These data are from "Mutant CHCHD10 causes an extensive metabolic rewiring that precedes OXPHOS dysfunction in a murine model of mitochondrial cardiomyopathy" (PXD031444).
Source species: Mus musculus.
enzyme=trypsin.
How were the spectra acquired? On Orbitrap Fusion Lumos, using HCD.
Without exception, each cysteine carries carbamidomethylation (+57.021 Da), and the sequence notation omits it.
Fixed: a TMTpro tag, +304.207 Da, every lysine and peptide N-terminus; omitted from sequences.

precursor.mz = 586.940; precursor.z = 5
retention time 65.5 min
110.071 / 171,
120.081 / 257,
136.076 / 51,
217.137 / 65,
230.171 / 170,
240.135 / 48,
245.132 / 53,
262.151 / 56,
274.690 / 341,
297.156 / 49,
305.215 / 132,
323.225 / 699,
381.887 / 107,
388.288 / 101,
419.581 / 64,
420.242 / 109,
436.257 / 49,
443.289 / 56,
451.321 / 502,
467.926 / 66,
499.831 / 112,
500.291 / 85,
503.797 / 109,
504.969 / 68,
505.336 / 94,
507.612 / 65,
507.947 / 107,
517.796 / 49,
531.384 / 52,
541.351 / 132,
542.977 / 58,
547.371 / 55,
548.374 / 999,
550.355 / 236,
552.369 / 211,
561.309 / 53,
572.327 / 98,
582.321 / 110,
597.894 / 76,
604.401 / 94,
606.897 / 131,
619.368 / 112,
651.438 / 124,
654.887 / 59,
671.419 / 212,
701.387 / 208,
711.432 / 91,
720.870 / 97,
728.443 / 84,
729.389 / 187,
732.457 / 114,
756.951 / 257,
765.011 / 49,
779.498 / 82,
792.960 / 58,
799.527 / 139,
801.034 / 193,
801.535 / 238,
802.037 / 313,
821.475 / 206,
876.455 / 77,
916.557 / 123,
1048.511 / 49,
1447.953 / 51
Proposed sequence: ISVAGVTSGNVGYLAHAIHQVTK
P(correct): 99%
Chemical formula: C119[13C]14H218N32[15N]4O37 | Monoisotopic mass: 2929.6635 Da | Cleavages seen: 13 of 22 | Protein: Aspartate aminotransferase, mitochondrial (Got2, P05202) | Species: Mus musculus | Order not fixed by the main ion series: I1-S2, A4-G5, V6-V11, H16-I18
Labelled peaks: y1 = 451.321; y2 = 552.369; y3 = 651.438; y4 = 779.498; y5 = 916.557; y8^2 = 619.368; y9^2 = 654.887; y10^2 = 711.432; y11^2 = 792.960; y12^2 = 821.475; b2 = 505.336; b3 = 604.401; b5 = 732.457; H immonium = 110.071; Y immonium = 136.076; intact tag = 305.215